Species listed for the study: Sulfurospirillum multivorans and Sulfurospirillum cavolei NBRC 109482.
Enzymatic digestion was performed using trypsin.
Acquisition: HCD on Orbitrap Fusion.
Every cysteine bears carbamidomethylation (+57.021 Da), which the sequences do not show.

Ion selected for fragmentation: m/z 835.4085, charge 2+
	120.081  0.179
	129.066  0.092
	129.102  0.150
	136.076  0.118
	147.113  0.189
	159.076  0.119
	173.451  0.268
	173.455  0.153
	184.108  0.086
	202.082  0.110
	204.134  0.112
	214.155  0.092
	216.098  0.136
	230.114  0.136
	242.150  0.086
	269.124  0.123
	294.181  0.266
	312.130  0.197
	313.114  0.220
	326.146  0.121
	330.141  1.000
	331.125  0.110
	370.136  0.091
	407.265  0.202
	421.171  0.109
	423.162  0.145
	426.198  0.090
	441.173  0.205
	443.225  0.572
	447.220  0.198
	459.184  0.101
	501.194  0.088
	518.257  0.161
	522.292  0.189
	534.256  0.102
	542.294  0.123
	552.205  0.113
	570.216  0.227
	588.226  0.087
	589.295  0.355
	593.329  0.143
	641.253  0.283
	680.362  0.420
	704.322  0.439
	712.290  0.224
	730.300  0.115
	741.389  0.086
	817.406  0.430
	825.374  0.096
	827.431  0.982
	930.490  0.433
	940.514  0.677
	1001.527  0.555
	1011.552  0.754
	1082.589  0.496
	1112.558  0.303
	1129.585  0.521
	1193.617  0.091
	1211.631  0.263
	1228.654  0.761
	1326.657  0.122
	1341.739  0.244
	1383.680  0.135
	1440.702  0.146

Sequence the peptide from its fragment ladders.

From precursor m/z 835.4085 and charge 2+, the neutral mass comes to 1668.802 Da.

y series, read from the C-terminus, beginning at water plus a proton (19.018):
y1 147.113: +128.095 = K
y2 294.181: +147.068 = F
y3 407.265: +113.084 = L/I
y4 522.292: +115.027 = D
y5 593.329: +71.037 = A
y6 680.362: +87.033 = S
y7 827.431: +147.069 = F
y8 940.514: +113.083 = L/I
y9 1011.552: +71.038 = A
y10 1082.589: +71.037 = A
y11 1211.631: +129.042 = E
y12 1326.657: +115.026 = D
y13 1383.680: +57.023 = G
y14 1440.702: +57.022 = G
Gap from the last y ion to MH+: 229.11 = a gap that could be Q + T

b-ion ladder, read starting at the N-terminus, from a single proton (1.007):
b 129.066: +128.059 = a gap that could be Q, or A + G
b 230.114: +101.048 = T
b 459.184: +229.070 = a gap that could be D + N
b 588.226: +129.042 = E
b 730.300: +142.074 = tentatively A + A

Result: <128.059>TGGDEAALFSADLFK, incomplete where a mass is shown. Each L may be isoleucine.

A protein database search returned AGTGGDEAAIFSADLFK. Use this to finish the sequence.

128.059: AG, 128.059 by calculation
Its calculated mass is 1668.800 Da, and the precursor gives 1668.802.

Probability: 0.99
What each peak is: {"imm(F)": 120.081, "b2": 129.066, "y1-H2O": 129.102, "y1": 147.113, "int GT": 159.076, "int GTG": 216.098, "b3": 230.114, "b4-H2O": 269.124, "y2": 294.181, "b5-H2O": 326.146, "int TGGD": 331.125, "y3": 407.265, "int FSAD": 421.171, "b6-H2O": 441.173, "b6": 459.184, "y4": 522.292, "b7-H2O": 570.216, "b7": 588.226, "y5": 593.329, "b8-H2O": 641.253, "y6": 680.362, "b9-H2O": 712.290, "b9": 730.300, "b10-H2O": 825.374, "y7": 827.431, "y8": 940.514, "y9": 1011.552, "y10": 1082.589, "y11-H2O": 1193.617, "y11": 1211.631, "y12": 1326.657, "y13": 1383.680, "y14": 1440.702}
Probably mixed in: NSQIVQALIDAANEGK (2+), giving b2 202.082, y2 204.134, b3 330.141, b4 443.225, y4 447.220, y5 518.257, b5 542.294, y6 589.295, y7 704.322, b7 741.389, y8 817.406, y9 930.490, y10 1001.527, y11 1129.585, y12 1228.654, y13 1341.739